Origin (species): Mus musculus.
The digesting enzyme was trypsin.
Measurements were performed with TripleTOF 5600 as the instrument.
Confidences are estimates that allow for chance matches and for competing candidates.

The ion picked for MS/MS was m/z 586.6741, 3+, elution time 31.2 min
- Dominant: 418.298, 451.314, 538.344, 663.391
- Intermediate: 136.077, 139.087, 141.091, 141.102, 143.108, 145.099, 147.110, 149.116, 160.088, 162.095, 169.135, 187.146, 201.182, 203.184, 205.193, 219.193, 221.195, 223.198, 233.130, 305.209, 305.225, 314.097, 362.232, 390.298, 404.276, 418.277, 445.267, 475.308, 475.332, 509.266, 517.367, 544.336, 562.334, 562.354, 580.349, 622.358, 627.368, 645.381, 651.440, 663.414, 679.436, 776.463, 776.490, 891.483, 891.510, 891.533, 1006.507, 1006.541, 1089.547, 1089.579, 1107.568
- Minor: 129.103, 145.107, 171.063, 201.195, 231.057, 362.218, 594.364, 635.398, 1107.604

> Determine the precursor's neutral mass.
The neutral mass is 1757.000 Da, from (m/z − 1.00728) × 3.

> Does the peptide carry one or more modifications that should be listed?
Yes, namely an iTRAQ 8-plex tag on the N-terminus and an iTRAQ 8-plex tag on K11.

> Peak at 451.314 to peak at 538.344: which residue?
Here the gap is 87.030, a match for serine (S) with its residue mass of 87.032.

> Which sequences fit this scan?
[iTRAQ8plex]-IGSTIDDTISK[iTRAQ8plex] (confident)

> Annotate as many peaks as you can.
390.30 (a1), 418.30 (b1), 451.31 (y1), 538.34 (y2), 544.34 (b3-H2O), 562.35 (b3), 645.38 (b4-H2O), 651.44 (y3), 663.39 (b4), 776.49 (b5), 891.51 (b6), 1006.54 (b7), 1089.58 (b8-H2O), 1107.57 (b8)

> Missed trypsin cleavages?
None.

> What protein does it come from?
Clathrin interactor 1 (Clint1, Q99KN9), residues 216 to 226.

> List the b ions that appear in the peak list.
b1, b3, b4, b5, b6, b7 and b8.

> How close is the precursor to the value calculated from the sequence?
Referenced to the computed m/z of 586.6750, the error is -1.6 ppm.